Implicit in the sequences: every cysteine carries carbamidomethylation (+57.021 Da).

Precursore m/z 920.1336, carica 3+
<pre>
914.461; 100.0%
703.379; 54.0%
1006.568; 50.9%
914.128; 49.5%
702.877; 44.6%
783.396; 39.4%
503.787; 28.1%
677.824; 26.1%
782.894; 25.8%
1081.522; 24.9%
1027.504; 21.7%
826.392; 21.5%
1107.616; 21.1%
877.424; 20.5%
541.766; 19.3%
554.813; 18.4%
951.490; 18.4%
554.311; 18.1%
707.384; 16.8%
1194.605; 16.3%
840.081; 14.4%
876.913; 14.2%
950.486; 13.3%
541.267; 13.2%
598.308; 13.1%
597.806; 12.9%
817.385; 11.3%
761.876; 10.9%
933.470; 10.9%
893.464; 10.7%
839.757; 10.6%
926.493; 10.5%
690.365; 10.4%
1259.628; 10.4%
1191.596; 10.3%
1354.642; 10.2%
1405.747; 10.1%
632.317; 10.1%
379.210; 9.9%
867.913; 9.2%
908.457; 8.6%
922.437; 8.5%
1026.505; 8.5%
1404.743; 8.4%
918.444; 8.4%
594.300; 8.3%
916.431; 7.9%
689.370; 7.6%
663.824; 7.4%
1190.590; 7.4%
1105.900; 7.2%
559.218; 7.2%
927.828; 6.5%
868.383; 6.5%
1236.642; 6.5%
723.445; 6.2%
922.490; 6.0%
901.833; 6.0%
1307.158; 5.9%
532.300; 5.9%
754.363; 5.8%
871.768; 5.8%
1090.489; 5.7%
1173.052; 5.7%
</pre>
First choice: QLHNTLWGMICPAETPEGHAVGLVK (prob. 99%)
Backbone bonds with an ion: 13 of 24; From protein: DNA-directed RNA polymerase subunit beta (BJG266_LOCUS27788, A0A814AAW6); Protein positions: 499-523; Measured neutral mass: 2757.379 Da
Peaks accounted for: 723.445 = y_7 | 1006.568 = y_10 | 503.787 = y_10^2 | 1107.616 = y_11 | 554.311 = y_11^2 | 1404.743 = y_14 | 702.877 = y_14^2 | 782.894 = y_15^2 | 933.470 = y_18^2 | 1026.505 = y_19^2 | 1190.590 = y_22^2 | 839.757 = y_23^3 | 379.210 = b_3 | 594.300 = b_5 | 707.384 = b_6 | 893.464 = b_7 | 950.486 = b_8 | 1081.522 = b_9 | 541.267 = b_9^2 | 1194.605 = b_10 | 597.806 = b_10^2 | 1354.642 = b_11 | 677.824 = b_11^2 | 761.876 = b_13^2 | 826.392 = b_14^2 | 876.913 = b_15^2 | 1307.158 = y_24-NH3^2 | 689.370 = b_6-H2O | 690.365 = b_6-NH3 | 817.385 = b_14-H2O^2 | 867.913 = b_15-H2O^2 | 916.431 = b_16-H2O^2 | 922.490 = a_8 | 914.128 = parent-H2O^3 | 914.461 = parent-NH3^3 | 554.813 = y_11^2 M+1 | 598.308 = b_10^2 M+1 | 703.379 = y_14^2 M+1 | 783.396 = y_15^2 M+1 | 1405.747 = y_14 M+1

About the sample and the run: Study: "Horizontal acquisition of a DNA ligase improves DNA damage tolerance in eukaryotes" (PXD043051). Origin (species): Adineta vaga. Experimental condition: material: whole animal soluble protein extract. Protease for the digest: trypsin. Instrument used: timsTOF Pro.